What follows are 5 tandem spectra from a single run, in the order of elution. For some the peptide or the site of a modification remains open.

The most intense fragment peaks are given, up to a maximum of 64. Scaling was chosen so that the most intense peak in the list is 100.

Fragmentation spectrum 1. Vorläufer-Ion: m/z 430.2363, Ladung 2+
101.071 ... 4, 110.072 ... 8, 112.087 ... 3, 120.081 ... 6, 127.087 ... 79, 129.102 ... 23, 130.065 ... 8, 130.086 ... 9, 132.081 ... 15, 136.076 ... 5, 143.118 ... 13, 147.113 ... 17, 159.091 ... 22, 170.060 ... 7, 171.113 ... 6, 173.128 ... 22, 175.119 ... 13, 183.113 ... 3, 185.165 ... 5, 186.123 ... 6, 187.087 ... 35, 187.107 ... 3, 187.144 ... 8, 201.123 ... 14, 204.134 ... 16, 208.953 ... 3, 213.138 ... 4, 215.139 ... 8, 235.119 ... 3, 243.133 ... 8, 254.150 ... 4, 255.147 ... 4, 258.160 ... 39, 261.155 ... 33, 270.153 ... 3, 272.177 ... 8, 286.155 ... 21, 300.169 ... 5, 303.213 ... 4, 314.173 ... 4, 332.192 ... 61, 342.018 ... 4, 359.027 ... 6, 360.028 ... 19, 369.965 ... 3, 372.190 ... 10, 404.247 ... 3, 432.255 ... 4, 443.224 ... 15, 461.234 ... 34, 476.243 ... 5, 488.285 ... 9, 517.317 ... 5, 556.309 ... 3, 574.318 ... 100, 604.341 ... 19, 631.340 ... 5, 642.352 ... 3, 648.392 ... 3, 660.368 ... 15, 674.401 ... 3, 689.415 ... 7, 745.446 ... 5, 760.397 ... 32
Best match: VWLEAGGK
Probability correct: 99%
Calculated mass: 858.4600 Da
Backbone bonds with an ion: 7 of 7
Peak assignments:
101.071 ... 4 <?>, 110.072 ... 8 <?>, 112.087 ... 3 <?>, 120.081 ... 6 <?>, 127.087 ... 79 <?>, 129.102 ... 23 <y1-H2O>, 130.065 ... 8 <?>, 130.086 ... 9 <y1-NH3>, 132.081 ... 15 <?>, 136.076 ... 5 <?>, 143.118 ... 13 <?>, 147.113 ... 17 <y1>, 159.091 ... 22 <imm W>, 170.060 ... 7 <?>, 171.113 ... 6 <?>, 173.128 ... 22 <?>, 175.119 ... 13 <?>, 183.113 ... 3 <?>, 185.165 ... 5 <?>, 186.123 ... 6 <y2-H2O>, 187.087 ... 35 <?>, 187.107 ... 3 <y2-NH3>, 187.144 ... 8 <?>, 201.123 ... 14 <?>, 204.134 ... 16 <y2>, 208.953 ... 3 <?>, 213.138 ... 4 <?>, 215.139 ... 8 <internal LE-CO>, 235.119 ... 3 <?>, 243.133 ... 8 <internal LE>, 254.150 ... 4 <?>, 255.147 ... 4 <?>, 258.160 ... 39 <a2>, 261.155 ... 33 <y3>, 270.153 ... 3 <?>, 272.177 ... 8 <internal WL-CO>, 286.155 ... 21 <b2>, 300.169 ... 5 <internal WL>, 303.213 ... 4 <?>, 314.173 ... 4 <internal LEA>, 332.192 ... 61 <y4>, 342.018 ... 4 <?>, 359.027 ... 6 <?>, 360.028 ... 19 <?>, 369.965 ... 3 <?>, 372.190 ... 10 <y7-NH3 2+>, 404.247 ... 3 <?>, 432.255 ... 4 <?>, 443.224 ... 15 <y5-H2O>, 461.234 ... 34 <y5>, 476.243 ... 5 <?>, 488.285 ... 9 <?>, 517.317 ... 5 <?>, 556.309 ... 3 <y6-H2O>, 574.318 ... 100 <y6>, 604.341 ... 19 <?>, 631.340 ... 5 <?>, 642.352 ... 3 <?>, 648.392 ... 3 <?>, 660.368 ... 15 <?>, 674.401 ... 3 <?>, 689.415 ... 7 <?>, 745.446 ... 5 <?>, 760.397 ... 32 <y7>

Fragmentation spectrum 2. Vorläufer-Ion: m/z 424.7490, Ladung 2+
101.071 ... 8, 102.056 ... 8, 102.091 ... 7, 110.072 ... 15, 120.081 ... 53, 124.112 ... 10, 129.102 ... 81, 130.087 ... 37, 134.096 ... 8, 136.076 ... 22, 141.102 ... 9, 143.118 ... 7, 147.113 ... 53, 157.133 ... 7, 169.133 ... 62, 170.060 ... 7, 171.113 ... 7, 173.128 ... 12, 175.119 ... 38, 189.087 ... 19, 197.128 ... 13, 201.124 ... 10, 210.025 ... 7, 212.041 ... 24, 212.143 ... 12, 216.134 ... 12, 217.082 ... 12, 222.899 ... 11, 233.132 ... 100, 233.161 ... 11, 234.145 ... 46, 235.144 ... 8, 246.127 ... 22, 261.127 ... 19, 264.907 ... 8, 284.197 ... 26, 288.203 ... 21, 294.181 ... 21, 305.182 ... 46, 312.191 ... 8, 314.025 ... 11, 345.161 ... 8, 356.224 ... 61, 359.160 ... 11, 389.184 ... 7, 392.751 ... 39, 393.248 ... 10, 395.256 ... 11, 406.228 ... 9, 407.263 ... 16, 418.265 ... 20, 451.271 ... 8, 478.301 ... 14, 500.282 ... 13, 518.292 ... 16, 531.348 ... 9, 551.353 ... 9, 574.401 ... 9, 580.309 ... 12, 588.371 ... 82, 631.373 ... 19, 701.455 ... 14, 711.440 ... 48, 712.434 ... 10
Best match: M[Oxidation]LGLLASK
Probability correct: 99%
Calculated mass: 847.4837 Da
Backbone bonds with an ion: 7 of 7
Peak assignments:
101.071 ... 8 <?>, 102.056 ... 8 <?>, 102.091 ... 7 <?>, 110.072 ... 15 <?>, 120.081 ... 53 <?>, 124.112 ... 10 <?>, 129.102 ... 81 <y1-H2O>, 130.087 ... 37 <y1-NH3>, 134.096 ... 8 <?>, 136.076 ... 22 <?>, 141.102 ... 9 <?>, 143.118 ... 7 <?>, 147.113 ... 53 <y1>, 157.133 ... 7 <?>, 169.133 ... 62 <?>, 170.060 ... 7 <?>, 171.113 ... 7 <?>, 173.128 ... 12 <?>, 175.119 ... 38 <?>, 189.087 ... 19 <?>, 197.128 ... 13 <b2-CH4SO>, 201.124 ... 10 <y4-NH3 2+>, 210.025 ... 7 <?>, 212.041 ... 24 <?>, 212.143 ... 12 <?>, 216.134 ... 12 <y2-H2O>, 217.082 ... 12 <?>, 222.899 ... 11 <?>, 233.132 ... 100 <a2>, 233.161 ... 11 <?>, 234.145 ... 46 <y2>, 235.144 ... 8 <?>, 246.127 ... 22 <?>, 261.127 ... 19 <b2>, 264.907 ... 8 <?>, 284.197 ... 26 <internal LGL>, 288.203 ... 21 <?>, 294.181 ... 21 <?>, 305.182 ... 46 <y3>, 312.191 ... 8 <?>, 314.025 ... 11 <?>, 345.161 ... 8 <?>, 356.224 ... 61 <?>, 359.160 ... 11 <?>, 389.184 ... 7 <?>, 392.751 ... 39 <precursor-CH4SO 2+>, 393.248 ... 10 <?>, 395.256 ... 11 <?>, 406.228 ... 9 <?>, 407.263 ... 16 <?>, 418.265 ... 20 <y4>, 451.271 ... 8 <?>, 478.301 ... 14 <?>, 500.282 ... 13 <?>, 518.292 ... 16 <?>, 531.348 ... 9 <y5>, 551.353 ... 9 <b6-CH4SO>, 574.401 ... 9 <?>, 580.309 ... 12 <?>, 588.371 ... 82 <y6>, 631.373 ... 19 <?>, 701.455 ... 14 <y7>, 711.440 ... 48 <?>, 712.434 ... 10 <?>

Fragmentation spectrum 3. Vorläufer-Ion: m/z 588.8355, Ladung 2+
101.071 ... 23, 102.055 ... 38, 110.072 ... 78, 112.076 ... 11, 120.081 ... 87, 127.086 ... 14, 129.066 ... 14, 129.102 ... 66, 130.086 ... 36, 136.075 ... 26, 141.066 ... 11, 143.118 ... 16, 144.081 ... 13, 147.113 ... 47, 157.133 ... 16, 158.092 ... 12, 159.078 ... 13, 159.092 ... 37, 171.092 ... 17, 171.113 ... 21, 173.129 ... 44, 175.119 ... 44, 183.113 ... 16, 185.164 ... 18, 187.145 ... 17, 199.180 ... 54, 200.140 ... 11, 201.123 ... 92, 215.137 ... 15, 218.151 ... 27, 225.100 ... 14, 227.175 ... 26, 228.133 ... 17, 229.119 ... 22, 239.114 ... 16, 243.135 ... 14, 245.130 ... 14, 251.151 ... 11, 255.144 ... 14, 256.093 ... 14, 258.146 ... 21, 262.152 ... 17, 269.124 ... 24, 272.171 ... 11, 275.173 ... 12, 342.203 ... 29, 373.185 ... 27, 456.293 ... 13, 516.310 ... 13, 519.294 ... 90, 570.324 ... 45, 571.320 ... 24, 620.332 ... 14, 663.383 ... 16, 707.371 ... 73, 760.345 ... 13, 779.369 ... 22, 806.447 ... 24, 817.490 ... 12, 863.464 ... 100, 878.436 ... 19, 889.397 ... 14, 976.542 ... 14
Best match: LSIGVSTPFQK
Probability correct: 99%
Calculated mass: 1175.6550 Da
Backbone bonds with an ion: 8 of 10
Peak assignments:
101.071 ... 23 <imm Q>, 102.055 ... 38 <?>, 110.072 ... 78 <?>, 112.076 ... 11 <?>, 120.081 ... 87 <imm F>, 127.086 ... 14 <?>, 129.066 ... 14 <?>, 129.102 ... 66 <y1-H2O>, 130.086 ... 36 <y1-NH3>, 136.075 ... 26 <?>, 141.066 ... 11 <?>, 143.118 ... 16 <?>, 144.081 ... 13 <?>, 147.113 ... 47 <y1>, 157.133 ... 16 <?>, 158.092 ... 12 <?>, 159.078 ... 13 <?>, 159.092 ... 37 <?>, 171.092 ... 17 <?>, 171.113 ... 21 <?>, 173.129 ... 44 <a2>, 175.119 ... 44 <?>, 183.113 ... 16 <b2-H2O>, 185.164 ... 18 <?>, 187.145 ... 17 <?>, 199.180 ... 54 <?>, 200.140 ... 11 <?>, 201.123 ... 92 <b2>, 215.137 ... 15 <?>, 218.151 ... 27 <?>, 225.100 ... 14 <?>, 227.175 ... 26 <?>, 228.133 ... 17 <?>, 229.119 ... 22 <?>, 239.114 ... 16 <?>, 243.135 ... 14 <?>, 245.130 ... 14 <?>, 251.151 ... 11 <?>, 255.144 ... 14 <?>, 256.093 ... 14 <?>, 258.146 ... 21 <y2-NH3>, 262.152 ... 17 <?>, 269.124 ... 24 <?>, 272.171 ... 11 <?>, 275.173 ... 12 <y2>, 342.203 ... 29 <?>, 373.185 ... 27 <internal PFQ>, 456.293 ... 13 <?>, 516.310 ... 13 <?>, 519.294 ... 90 <y4>, 570.324 ... 45 <?>, 571.320 ... 24 <?>, 620.332 ... 14 <y5>, 663.383 ... 16 <?>, 707.371 ... 73 <y6>, 760.345 ... 13 <?>, 779.369 ... 22 <?>, 806.447 ... 24 <y7>, 817.490 ... 12 <?>, 863.464 ... 100 <y8>, 878.436 ... 19 <?>, 889.397 ... 14 <?>, 976.542 ... 14 <y9>

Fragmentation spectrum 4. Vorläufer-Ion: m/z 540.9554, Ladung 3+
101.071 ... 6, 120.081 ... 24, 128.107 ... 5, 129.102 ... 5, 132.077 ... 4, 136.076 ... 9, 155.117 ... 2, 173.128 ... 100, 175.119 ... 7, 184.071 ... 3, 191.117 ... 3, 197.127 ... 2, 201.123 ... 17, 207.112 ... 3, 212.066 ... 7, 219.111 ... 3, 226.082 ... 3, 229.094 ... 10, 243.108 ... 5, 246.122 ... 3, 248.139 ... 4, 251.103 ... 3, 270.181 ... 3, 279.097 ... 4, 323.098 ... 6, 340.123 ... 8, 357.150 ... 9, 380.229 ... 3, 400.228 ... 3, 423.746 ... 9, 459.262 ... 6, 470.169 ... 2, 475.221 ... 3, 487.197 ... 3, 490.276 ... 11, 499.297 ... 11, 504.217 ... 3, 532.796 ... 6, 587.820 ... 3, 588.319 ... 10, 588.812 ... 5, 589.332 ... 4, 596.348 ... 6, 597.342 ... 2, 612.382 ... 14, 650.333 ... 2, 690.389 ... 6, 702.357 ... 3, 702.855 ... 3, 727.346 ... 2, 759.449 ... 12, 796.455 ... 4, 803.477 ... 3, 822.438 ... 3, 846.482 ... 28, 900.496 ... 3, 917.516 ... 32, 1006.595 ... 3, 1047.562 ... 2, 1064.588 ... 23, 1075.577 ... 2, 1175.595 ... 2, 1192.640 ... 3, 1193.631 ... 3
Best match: SLQDIELPEPVAGPR
Probability correct: 45%
Peak assignments:
101.071 ... 6 <imm Q>, 120.081 ... 24 <?>, 128.107 ... 5 <?>, 129.102 ... 5 <?>, 132.077 ... 4 <?>, 136.076 ... 9 <?>, 155.117 ... 2 <?>, 173.128 ... 100 <a2>, 175.119 ... 7 <y1>, 184.071 ... 3 <?>, 191.117 ... 3 <?>, 197.127 ... 2 <internal PV>, 201.123 ... 17 <b2>, 207.112 ... 3 <?>, 212.066 ... 7 <?>, 219.111 ... 3 <?>, 226.082 ... 3 <?>, 229.094 ... 10 <?>, 243.108 ... 5 <?>, 246.122 ... 3 <?>, 248.139 ... 4 <?>, 251.103 ... 3 <?>, 270.181 ... 3 <?>, 279.097 ... 4 <?>, 323.098 ... 6 <?>, 340.123 ... 8 <?>, 357.150 ... 9 <?>, 380.229 ... 3 <?>, 400.228 ... 3 <y4>, 423.746 ... 9 <?>, 459.262 ... 6 <y9-H2O 2+>, 470.169 ... 2 <?>, 475.221 ... 3 <?>, 487.197 ... 3 <?>, 490.276 ... 11 <?>, 499.297 ... 11 <y5>, 504.217 ... 3 <?>, 532.796 ... 6 <y10 2+>, 587.820 ... 3 <?>, 588.319 ... 10 <?>, 588.812 ... 5 <?>, 589.332 ... 4 <y11 2+>, 596.348 ... 6 <y6>, 597.342 ... 2 <?>, 612.382 ... 14 <?>, 650.333 ... 2 <?>, 690.389 ... 6 <?>, 702.357 ... 3 <y13-NH3 2+>, 702.855 ... 3 <y13-NH3 2+ isotope>, 727.346 ... 2 <?>, 759.449 ... 12 <?>, 796.455 ... 4 <?>, 803.477 ... 3 <?>, 822.438 ... 3 <y8>, 846.482 ... 28 <?>, 900.496 ... 3 <?>, 917.516 ... 32 <y9-H2O>, 1006.595 ... 3 <?>, 1047.562 ... 2 <y10-NH3>, 1064.588 ... 23 <y10>, 1075.577 ... 2 <?>, 1175.595 ... 2 <?>, 1192.640 ... 3 <?>, 1193.631 ... 3 <?>

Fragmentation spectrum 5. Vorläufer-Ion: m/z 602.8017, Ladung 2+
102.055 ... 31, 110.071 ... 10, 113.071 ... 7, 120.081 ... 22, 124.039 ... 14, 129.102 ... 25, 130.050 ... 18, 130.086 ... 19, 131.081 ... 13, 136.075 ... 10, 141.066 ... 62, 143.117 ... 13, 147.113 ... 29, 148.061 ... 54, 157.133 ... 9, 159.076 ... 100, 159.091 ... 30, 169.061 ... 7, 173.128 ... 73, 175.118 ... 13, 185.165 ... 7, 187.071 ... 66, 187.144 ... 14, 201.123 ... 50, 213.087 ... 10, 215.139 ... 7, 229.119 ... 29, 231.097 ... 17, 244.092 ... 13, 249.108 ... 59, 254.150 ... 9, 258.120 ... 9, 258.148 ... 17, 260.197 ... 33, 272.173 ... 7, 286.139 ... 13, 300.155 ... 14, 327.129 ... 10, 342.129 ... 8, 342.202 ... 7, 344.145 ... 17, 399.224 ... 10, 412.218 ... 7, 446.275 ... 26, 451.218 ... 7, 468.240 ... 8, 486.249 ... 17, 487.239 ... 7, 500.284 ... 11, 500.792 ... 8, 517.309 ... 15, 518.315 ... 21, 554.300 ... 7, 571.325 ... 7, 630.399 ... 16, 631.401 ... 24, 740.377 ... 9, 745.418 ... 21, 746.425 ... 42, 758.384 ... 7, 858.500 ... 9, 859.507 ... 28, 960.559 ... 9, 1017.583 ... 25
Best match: SLGIDIDLETE
Probability correct: 75%
Peak assignments:
102.055 ... 31 <imm E>, 110.071 ... 10 <?>, 113.071 ... 7 <?>, 120.081 ... 22 <?>, 124.039 ... 14 <?>, 129.102 ... 25 <?>, 130.050 ... 18 <y1-H2O>, 130.086 ... 19 <?>, 131.081 ... 13 <?>, 136.075 ... 10 <?>, 141.066 ... 62 <?>, 143.117 ... 13 <?>, 147.113 ... 29 <?>, 148.061 ... 54 <y1>, 157.133 ... 9 <?>, 159.076 ... 100 <?>, 159.091 ... 30 <?>, 169.061 ... 7 <?>, 173.128 ... 73 <a2>, 175.118 ... 13 <?>, 185.165 ... 7 <?>, 187.071 ... 66 <?>, 187.144 ... 14 <?>, 201.123 ... 50 <b2>, 213.087 ... 10 <?>, 215.139 ... 7 <?>, 229.119 ... 29 <?>, 231.097 ... 17 <y2-H2O>, 244.092 ... 13 <?>, 249.108 ... 59 <y2>, 254.150 ... 9 <?>, 258.120 ... 9 <?>, 258.148 ... 17 <b3>, 260.197 ... 33 <?>, 272.173 ... 7 <?>, 286.139 ... 13 <internal GID>, 300.155 ... 14 <?>, 327.129 ... 10 <?>, 342.129 ... 8 <?>, 342.202 ... 7 <internal IDI>, 344.145 ... 17 <internal DID>, 399.224 ... 10 <internal LGID>, 412.218 ... 7 <?>, 446.275 ... 26 <?>, 451.218 ... 7 <?>, 468.240 ... 8 <?>, 486.249 ... 17 <?>, 487.239 ... 7 <?>, 500.284 ... 11 <?>, 500.792 ... 8 <?>, 517.309 ... 15 <?>, 518.315 ... 21 <?>, 554.300 ... 7 <?>, 571.325 ... 7 <?>, 630.399 ... 16 <?>, 631.401 ... 24 <?>, 740.377 ... 9 <?>, 745.418 ... 21 <?>, 746.425 ... 42 <?>, 758.384 ... 7 <?>, 858.500 ... 9 <?>, 859.507 ... 28 <?>, 960.559 ... 9 <?>, 1017.583 ... 25 <?>

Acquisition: Protease used: trypsin.